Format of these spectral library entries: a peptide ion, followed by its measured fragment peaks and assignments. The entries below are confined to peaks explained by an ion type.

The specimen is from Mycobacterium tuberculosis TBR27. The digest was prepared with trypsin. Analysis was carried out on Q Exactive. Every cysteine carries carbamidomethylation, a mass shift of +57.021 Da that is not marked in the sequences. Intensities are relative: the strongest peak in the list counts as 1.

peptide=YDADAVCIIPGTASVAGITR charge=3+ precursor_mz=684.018
1029.570   1.000 = y11
517.309   0.457 = y5
703.410   0.320 = y7
446.272   0.302 = y4
175.119   0.228 = y1
1011.564   0.184 = y11-H2O
932.521   0.165 = y10
774.449   0.154 = y8
506.283   0.149 = y11-H2O²⁺
274.122   0.138 = internal CI
136.076   0.134 = immonium Y
616.377   0.128 = y6
228.134   0.121 = internal VAG
256.129   0.119 = internal PGT
635.265   0.119 = b6
515.288   0.118 = y11²⁺
795.297   0.114 = b7
279.097   0.112 = b2
155.082   0.111 = internal PG
238.118   0.110 = internal PGT-H2O
246.127   0.095 = internal CI-CO
875.486   0.087 = y9
133.043   0.085 = immonium C(cam)
465.161   0.079 = b4
536.199   0.078 = b5
908.380   0.076 = b8
327.165   0.072 = internal PGTA
373.135   0.069 = internal DADA
171.113   0.066 = internal AV
Probability correct: 0.90

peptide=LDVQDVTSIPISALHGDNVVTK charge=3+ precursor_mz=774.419
675.872   1.000 = y13²⁺
1350.737   0.837 = y13
229.118   0.480 = b2
343.161   0.458 = internal DVQ
732.391   0.398 = y7
869.446   0.337 = y8
228.134   0.326 = internal VQ
248.161   0.287 = y2
201.123   0.271 = a2
328.186   0.246 = b3
1140.598   0.246 = y11
215.102   0.244 = internal DV
826.454   0.239 = y16²⁺
244.093   0.225 = internal QD
187.108   0.219 = internal DV-CO
570.801   0.206 = y11²⁺
982.532   0.152 = y9
183.149   0.138 = internal IP-CO
129.102   0.123 = y1-H2O
458.189   0.123 = internal DVQD
1053.574   0.114 = y10
1333.716   0.111 = y13-NH3
347.229   0.109 = y3
298.139   0.106 = internal DVT-H2O
200.139   0.104 = internal VQ-CO
298.175   0.101 = internal SIP
560.337   0.100 = y5
456.245   0.098 = b4
369.214   0.092 = internal PISA
147.113   0.087 = y1
667.357   0.082 = y13-NH3²⁺
130.086   0.080 = y1-NH3
211.144   0.078 = internal IP
316.150   0.076 = internal DVT
211.108   0.074 = b2-H2O
Probability correct: 0.99

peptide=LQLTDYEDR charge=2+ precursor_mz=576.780
911.409   1.000 = y7
242.150   0.669 = b2
798.325   0.490 = y6
582.251   0.474 = y4
175.119   0.419 = y1
225.123   0.321 = b2-NH3
697.277   0.222 = y5
290.146   0.188 = y2
1022.442   0.131 = y8-NH3
511.233   0.106 = y8-H2O²⁺
136.076   0.080 = immonium Y
419.189   0.072 = y3
214.155   0.070 = a2
197.129   0.068 = internal LT-H2O
894.403   0.059 = y7-H2O isotope
273.120   0.056 = y2-NH3
893.401   0.056 = y7-H2O
158.092   0.053 = y1-NH3
355.233   0.041 = b3
217.082   0.032 = internal TD
408.142   0.030 = internal DYE
1039.474   0.030 = y8
215.139   0.029 = internal LT
293.113   0.028 = internal YE
224.139   0.017 = b2-H2O
Probability correct: 0.99

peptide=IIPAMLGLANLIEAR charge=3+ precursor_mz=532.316
199.181   1.000 = a2
488.282   0.874 = y4
375.199   0.768 = y3
169.097   0.622 = internal PA
246.156   0.598 = y2
715.409   0.558 = y6
300.137   0.535 = internal PAM
956.550   0.498 = y9
583.326   0.453 = internal PAMLGL
175.119   0.450 = y1
786.447   0.408 = y7
601.368   0.400 = y5
227.175   0.355 = b2
470.240   0.329 = internal PAMLG
141.102   0.152 = internal PA-CO
158.092   0.116 = y1-NH3
186.088   0.076 = internal AN
Probability correct: 0.99